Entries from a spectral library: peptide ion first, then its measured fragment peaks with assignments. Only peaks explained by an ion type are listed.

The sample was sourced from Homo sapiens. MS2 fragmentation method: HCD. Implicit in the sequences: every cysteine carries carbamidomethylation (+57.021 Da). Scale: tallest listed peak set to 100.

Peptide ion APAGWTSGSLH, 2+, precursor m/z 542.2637
110.0712 : 29 [imm. H]
141.1019 : 66 [a(2)]
156.0767 : 100 [y(1)]
159.0918 : 10 [imm. W]
169.0975 : 79 [b(2)]
173.1286 : 35 [internal SL-CO]
201.1231 : 9 [internal SL]
226.1186 : 42 [internal PAG]
240.1342 : 11 [b(3)]
269.1611 : 14 [y(2)]
297.1567 : 10 [b(4)]
412.1967 : 9 [internal PAGW]
413.2143 : 11 [y(4)]
500.2503 : 16 [y(5)]
506.7461 : 64 [y(10) 2+]
601.2921 : 57 [y(6)]
787.3821 : 10 [y(7)]
844.3970 : 58 [y(8)]
915.4347 : 50 [y(9)]
Posterior probability: 99%

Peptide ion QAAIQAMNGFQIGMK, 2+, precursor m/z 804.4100
120.0818 : 33 [imm. F]
130.0873 : 16 [y(1)-NH3]
147.1136 : 31 [y(1)]
200.1043 : 73 [b(2)]
271.1422 : 97 [b(3)]
276.1357 : 19 [internal FQ]
299.1724 : 22 [internal QIG]
335.1779 : 25 [y(3)]
448.2634 : 32 [y(4)]
576.3253 : 30 [y(5)]
780.4106 : 20 [y(7)]
795.4005 : 69 [p-H2O 2+]
894.4625 : 63 [y(8)]
1025.5022 : 78 [y(9)]
1096.5417 : 100 [y(10)]
1207.5688 : 57 [y(11)-NH3]
1224.5939 : 67 [y(11)]
1408.7189 : 30 [y(13)]
Posterior probability: 95%

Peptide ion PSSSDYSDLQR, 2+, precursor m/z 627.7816
136.0752 : 4 [imm. Y]
157.0964 : 35 [a(2)]
167.0809 : 5 [b(2)-H2O]
175.1182 : 18 [y(1)]
185.0913 : 29 [b(2)]
254.1123 : 9 [b(3)-H2O]
272.1226 : 5 [b(3)]
416.2594 : 21 [y(3)]
456.1690 : 5 [b(5)-H2O]
474.1765 : 15 [b(5)]
618.3207 : 42 [y(5)]
618.7744 : 18 [p-H2O 2+]
781.3812 : 52 [y(6)]
896.4107 : 33 [y(7)]
983.4367 : 30 [y(8)]
1070.4723 : 86 [y(9)]
1157.5072 : 100 [y(10)]
Posterior probability: 99%